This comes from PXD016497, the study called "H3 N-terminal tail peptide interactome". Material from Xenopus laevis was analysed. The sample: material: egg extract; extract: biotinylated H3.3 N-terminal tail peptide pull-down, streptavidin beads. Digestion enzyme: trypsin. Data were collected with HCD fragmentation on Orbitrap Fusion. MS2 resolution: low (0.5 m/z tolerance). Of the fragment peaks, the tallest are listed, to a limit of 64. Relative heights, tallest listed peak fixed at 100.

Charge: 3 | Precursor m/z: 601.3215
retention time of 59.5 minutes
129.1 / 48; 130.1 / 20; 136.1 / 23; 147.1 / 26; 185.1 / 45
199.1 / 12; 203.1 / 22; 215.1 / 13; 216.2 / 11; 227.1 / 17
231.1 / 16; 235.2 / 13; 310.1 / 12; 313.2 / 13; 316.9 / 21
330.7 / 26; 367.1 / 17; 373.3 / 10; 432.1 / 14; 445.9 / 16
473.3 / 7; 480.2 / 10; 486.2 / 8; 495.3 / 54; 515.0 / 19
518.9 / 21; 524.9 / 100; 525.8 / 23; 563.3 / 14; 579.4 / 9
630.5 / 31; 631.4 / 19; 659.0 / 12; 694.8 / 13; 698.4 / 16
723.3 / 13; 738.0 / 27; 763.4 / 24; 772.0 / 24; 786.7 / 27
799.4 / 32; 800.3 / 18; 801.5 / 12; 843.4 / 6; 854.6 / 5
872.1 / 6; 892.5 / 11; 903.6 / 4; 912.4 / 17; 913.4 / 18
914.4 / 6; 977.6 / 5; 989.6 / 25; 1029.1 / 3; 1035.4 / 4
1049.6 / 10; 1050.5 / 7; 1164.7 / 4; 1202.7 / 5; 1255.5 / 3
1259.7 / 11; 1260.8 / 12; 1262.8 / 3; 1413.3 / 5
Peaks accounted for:
147.1  y1 +K
310.1  y2 +Y
367.1  y3 +G
480.2  y4 +L
698.4  y6 +AF
799.4  y7 +T
912.4  y8 +L
1049.6  y9 +H
1259.7  y11 +PI
630.5  y11 2+
694.8  y12 2+ +K
786.7  y14 2+ +PS
524.9  y14 3+
563.3  y15 3+ +D
231.1  b2 +DD
445.9  b8 2+
129.1  y1-H2O
579.4  b11-H2O 2+
203.1  a2
738.0  y13 2+ or b14-H2O 2+
136.1  Imm-Y
800.3  y7 isotope
1050.5  y9 isotope
Match: DDPSKPIHLTAFLGYK, high
Mods: none | Formula: C84H128N20O24 | Matched intensity: 47% | Measured neutral mass: 1800.943 Da